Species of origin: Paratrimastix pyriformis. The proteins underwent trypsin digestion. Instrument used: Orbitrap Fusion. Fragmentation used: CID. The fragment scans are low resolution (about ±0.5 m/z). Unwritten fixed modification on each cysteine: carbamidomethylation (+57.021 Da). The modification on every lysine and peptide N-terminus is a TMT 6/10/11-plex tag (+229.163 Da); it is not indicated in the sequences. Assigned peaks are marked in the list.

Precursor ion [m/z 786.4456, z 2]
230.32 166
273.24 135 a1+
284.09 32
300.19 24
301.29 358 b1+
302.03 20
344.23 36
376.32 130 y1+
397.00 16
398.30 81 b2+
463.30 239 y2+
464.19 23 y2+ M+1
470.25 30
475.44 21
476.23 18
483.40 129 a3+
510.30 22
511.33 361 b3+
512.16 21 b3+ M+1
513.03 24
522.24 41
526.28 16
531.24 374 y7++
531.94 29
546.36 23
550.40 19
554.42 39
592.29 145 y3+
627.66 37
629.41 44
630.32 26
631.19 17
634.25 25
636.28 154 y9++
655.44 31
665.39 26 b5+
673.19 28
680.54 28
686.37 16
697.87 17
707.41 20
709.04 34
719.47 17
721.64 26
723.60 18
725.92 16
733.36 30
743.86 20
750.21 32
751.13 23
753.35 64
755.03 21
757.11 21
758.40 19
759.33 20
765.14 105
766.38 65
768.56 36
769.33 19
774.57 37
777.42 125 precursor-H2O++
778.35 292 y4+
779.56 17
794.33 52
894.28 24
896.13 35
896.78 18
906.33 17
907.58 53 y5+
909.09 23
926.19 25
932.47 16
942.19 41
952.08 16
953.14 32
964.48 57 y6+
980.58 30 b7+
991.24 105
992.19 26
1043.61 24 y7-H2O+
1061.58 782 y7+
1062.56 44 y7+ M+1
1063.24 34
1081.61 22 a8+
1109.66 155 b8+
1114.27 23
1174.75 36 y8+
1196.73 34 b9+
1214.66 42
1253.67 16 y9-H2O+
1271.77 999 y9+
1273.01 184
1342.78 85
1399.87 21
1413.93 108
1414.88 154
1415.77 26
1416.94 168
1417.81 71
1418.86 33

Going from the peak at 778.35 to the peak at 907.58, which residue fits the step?
With a residue mass of 129.04, glutamate (E) matches the gap of 129.23.

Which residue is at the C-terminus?
K (lysine).

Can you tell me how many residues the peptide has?
10 residues.

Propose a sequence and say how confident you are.
#1 APLPGEWESK (prob. 99%)

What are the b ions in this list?
b1, b2, b3, b5, b7, b8 and b9.